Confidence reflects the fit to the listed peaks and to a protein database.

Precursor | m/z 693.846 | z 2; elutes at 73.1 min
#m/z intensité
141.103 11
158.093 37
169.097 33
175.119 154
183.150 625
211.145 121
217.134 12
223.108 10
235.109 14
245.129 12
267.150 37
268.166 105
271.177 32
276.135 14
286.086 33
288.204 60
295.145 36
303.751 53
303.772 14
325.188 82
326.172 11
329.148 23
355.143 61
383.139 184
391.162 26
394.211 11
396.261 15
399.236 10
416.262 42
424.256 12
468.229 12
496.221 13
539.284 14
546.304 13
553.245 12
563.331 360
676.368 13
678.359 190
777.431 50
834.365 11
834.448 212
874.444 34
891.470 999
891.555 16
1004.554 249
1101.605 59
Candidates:
* C(+39.99)AAPLGGVDFQLR (prob. 70%)
Observed mass: 1385.677 Da
Identified fragments: 891.470: y8, 183.150: int PL-CO, 563.331: y4, 1004.554: y9, 834.448: y7, 678.359: y5, 383.139: b4, 175.119: y1, 211.145: int PL, 268.166: int PLG, 325.188: int PLGG, 355.143: a4, 288.204: y2, 1101.605: y10, 777.431: y6, 416.262: y3, 158.093: y1-NH3, 874.444: y8-NH3, 169.097: int AP, 286.086: b3, 271.177: y2-NH3, 391.162: int DFQ, 329.148: int GGVD, 276.135: int FQ, 539.284: int PLGGVD, 496.221: b5, 546.304: y4-NH3, 468.229: a5, 553.245: b6, 424.256: int PLGGV, 141.103: int AP-CO, 399.236: y3-NH3

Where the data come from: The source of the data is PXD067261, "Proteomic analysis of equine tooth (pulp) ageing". Organism of origin: Equus caballus. Recorded for this sample: material: dental pulp of cheek tooth; extract: guanidine hydrochloride extract. The digesting enzyme was trypsin. Tandem mass spectra were obtained on Q Exactive HF.